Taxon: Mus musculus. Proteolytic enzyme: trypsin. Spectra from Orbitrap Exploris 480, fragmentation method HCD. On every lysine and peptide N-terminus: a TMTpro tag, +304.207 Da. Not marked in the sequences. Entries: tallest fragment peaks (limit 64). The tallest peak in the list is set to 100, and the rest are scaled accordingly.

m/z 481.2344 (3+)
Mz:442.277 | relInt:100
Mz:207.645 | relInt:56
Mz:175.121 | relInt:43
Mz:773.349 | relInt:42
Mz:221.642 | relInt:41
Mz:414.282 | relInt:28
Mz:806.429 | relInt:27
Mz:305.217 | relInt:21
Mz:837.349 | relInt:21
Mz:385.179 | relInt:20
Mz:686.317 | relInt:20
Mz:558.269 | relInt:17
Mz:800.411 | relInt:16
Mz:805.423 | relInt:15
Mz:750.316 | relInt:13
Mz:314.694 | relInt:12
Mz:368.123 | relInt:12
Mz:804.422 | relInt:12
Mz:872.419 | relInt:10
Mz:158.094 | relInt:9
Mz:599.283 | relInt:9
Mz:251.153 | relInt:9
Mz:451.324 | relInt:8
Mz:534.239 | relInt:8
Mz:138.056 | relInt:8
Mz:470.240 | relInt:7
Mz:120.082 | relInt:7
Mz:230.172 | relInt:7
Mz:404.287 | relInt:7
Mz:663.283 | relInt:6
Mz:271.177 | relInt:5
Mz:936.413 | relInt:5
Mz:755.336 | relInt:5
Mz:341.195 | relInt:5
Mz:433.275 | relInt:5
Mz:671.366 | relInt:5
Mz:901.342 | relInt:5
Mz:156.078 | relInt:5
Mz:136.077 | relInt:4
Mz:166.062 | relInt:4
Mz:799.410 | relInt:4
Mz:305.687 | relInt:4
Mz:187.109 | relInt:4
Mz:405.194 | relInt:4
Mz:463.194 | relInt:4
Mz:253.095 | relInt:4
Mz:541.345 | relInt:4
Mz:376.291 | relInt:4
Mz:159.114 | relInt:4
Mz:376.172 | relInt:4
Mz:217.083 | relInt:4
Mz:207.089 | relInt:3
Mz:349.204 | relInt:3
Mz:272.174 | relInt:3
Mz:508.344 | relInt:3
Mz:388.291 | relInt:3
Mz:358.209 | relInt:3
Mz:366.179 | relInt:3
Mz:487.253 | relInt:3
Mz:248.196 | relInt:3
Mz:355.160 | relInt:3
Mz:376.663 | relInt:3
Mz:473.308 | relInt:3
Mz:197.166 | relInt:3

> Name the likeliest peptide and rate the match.
HVSSEEM[Oxidation]M[Oxidation]R
Certainty: high

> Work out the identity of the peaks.
y(1) = 175.121, y(7) = 901.342, b(1) = 442.277, b(1)(2+) = 221.642, b(2) = 541.345, b(2)(2+) = 271.177, b(3)(2+) = 314.694, b(4)(2+) = 358.209, b(6)(2+) = 487.253, y(1)-NH3 = 158.094, y(3)-CH4SO = 405.194, y(4)-CH4SO = 534.239, y(5)-CH4SO = 663.283, y(6)-CH4SO = 750.316, y(7)-CH4SO = 837.349, y(8)-CH4SO = 936.413, b(3)-H2O(2+) = 305.687, b(4)-H2O(2+) = 349.204, a(1) = 414.282, cleaved tag = 305.217

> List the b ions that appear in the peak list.
b1, b2, b3, b4 and b6.